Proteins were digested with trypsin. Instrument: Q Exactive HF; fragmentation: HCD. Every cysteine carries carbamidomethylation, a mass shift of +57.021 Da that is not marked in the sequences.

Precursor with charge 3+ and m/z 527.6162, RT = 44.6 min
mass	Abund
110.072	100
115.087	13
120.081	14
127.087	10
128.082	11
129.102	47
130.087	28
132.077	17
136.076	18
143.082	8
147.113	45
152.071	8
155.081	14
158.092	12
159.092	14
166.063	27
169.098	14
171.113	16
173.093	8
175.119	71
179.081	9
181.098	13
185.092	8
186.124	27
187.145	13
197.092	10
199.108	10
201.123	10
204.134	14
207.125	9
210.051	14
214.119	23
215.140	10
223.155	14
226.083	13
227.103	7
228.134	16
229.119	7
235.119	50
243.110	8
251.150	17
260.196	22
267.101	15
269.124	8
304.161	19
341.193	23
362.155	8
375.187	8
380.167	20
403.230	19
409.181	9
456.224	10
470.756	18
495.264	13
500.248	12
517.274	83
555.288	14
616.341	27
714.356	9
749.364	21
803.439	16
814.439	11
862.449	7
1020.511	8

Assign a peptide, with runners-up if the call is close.
PHLNVGTIGHVDHGK
How sure: firm, 99%

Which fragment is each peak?
  110.072 imm H
  129.102 y1-H2O
  130.087 y1-NH3
  147.113 y1
  186.124 y2-H2O
  204.134 y2
  207.125 a2
  235.119 b2
  341.193 y3
  375.187 y7^2+
  409.181 int(GHVD)
  456.224 y4
  495.264 y14^3+
  555.288 y5
  749.364 y7
  862.449 y8
  1020.511 y10